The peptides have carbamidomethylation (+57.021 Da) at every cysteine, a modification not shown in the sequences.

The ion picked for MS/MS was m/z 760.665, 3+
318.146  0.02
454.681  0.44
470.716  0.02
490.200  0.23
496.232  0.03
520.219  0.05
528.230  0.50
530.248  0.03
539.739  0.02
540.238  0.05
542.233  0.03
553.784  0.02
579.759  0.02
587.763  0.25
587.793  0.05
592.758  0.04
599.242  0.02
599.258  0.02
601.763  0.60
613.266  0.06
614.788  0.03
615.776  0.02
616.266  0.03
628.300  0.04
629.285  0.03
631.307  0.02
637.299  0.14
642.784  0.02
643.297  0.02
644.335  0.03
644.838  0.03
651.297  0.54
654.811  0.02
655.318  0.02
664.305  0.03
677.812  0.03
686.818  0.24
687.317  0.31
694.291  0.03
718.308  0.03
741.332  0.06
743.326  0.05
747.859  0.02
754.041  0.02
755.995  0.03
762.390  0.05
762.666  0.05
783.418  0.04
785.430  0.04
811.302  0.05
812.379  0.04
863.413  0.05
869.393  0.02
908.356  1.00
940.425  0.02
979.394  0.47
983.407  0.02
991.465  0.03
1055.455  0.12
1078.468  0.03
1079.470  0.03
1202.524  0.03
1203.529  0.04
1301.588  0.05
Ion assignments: y7 = 811.302, y8 = 908.356, y8(2+) = 454.681, y9 = 979.394, y9(2+) = 490.200, y10 = 1078.468, y10(2+) = 539.739, b3 = 318.146, b5 = 542.233, b6 = 613.266, b7 = 741.332, b8 = 812.379, b9 = 869.393, b10 = 940.425, b10(2+) = 470.716, b11 = 1055.455, b11(2+) = 528.230, b12 = 1202.524, b12(2+) = 601.763, b13 = 1301.588, b13(2+) = 651.297, b14(2+) = 686.818, b12-H2O(2+) = 592.758, b13-NH3(2+) = 642.784, b14-H2O(2+) = 677.812, b14(2+) iso1 = 687.317, y10 iso1 = 1079.470, b12 iso1 = 1203.529
Rank 1: M[Oxidation]AVSHAQAGADFVAPSDMMDGR
Certainty: near certain, 99%
Mods: oxidation on M1
Backbone bonds with an ion: 12 of 21
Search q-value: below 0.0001
Protein match: Delta-aminolevulinic acid dehydratase (hemB, A0AAC9CZC7)
Protein positions: 151-172
Order not fixed by the main ion series: M1-V3, S4-H5, S16-R22

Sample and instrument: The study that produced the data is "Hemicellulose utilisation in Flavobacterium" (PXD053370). In terms of species, the sample is from Flavobacterium sp. F52. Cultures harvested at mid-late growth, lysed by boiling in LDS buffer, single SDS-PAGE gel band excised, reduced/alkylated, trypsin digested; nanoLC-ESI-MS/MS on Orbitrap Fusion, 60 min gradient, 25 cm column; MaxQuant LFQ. Recorded for this sample: material: whole cells; medium: minimal A medium with glucose. Peptides were produced with trypsin as the protease. Spectra from Orbitrap Fusion.